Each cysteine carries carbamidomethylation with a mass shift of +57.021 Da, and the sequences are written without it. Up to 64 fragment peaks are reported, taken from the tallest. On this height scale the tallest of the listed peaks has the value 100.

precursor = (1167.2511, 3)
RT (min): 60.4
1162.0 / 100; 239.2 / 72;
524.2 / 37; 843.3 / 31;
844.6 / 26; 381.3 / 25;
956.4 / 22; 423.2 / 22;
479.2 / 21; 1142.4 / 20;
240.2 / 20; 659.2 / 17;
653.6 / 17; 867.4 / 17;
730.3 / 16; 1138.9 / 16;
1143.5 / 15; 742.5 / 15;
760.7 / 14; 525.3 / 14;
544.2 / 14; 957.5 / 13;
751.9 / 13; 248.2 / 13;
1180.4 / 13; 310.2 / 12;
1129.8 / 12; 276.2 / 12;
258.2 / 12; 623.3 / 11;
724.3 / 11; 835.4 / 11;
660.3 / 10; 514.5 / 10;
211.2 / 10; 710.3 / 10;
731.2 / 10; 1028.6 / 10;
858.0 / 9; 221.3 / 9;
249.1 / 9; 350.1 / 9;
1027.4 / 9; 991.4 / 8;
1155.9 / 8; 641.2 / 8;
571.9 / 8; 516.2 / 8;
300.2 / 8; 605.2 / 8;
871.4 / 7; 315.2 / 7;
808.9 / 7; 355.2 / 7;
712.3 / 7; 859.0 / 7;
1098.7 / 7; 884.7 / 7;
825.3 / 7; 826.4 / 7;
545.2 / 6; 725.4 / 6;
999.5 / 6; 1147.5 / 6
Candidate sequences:
1. HTAAYDALIADYLTNVVGEKEPEQFTVTFEK | confident, 99%
PTMs: none | Chemical formula: C159H239N37O52 | Calculated mass: 3498.7195 Da | Protein match: Bifunctional purine biosynthesis protein PurH (purH, P12048) | Location: 179-209 | Species: Bacillus subtilis | Residues whose order the peaks leave open: H1-T2, A4-Y5, Y12-T14, N15-V16, V17-E23, E30-K31
Annotated peaks: y2 (276.2), y3 (423.2), y4 (524.2), y5 (623.3), y6 (724.3), y7 (871.4), y8 (999.5), y15(2+) (884.7), y17(2+) (991.4), b2 (239.2), b3 (310.2), b5 (544.2), b6 (659.2), b7 (730.3), b8 (843.3), b9 (956.4), b9(2+) (479.2), b10 (1027.4), b10(2+) (514.5), b11 (1142.4), b11(2+) (571.9), b16(2+) (867.4), y2-H2O (258.2), y5-H2O (605.2), b6-H2O (641.2), b7-H2O (712.3), b16-H2O(2+) (858.0), a5 (516.2), y4+i (525.3), b5+i (545.2), y6+i (725.4), b7+i (731.2), b9+i (957.5), b11+i (1143.5)

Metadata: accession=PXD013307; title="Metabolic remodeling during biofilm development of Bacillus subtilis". Origin (species): Bacillus subtilis subsp. subtilis NCIB 3610 = ATCC 6051 = DSM 10. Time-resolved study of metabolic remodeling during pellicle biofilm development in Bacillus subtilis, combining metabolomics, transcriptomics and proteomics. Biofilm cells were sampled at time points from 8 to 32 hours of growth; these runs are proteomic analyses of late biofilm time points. Peptides were generated by digestion with trypsin. Fragmentation = HCD. Expect fragment mass errors of up to 0.5 m/z.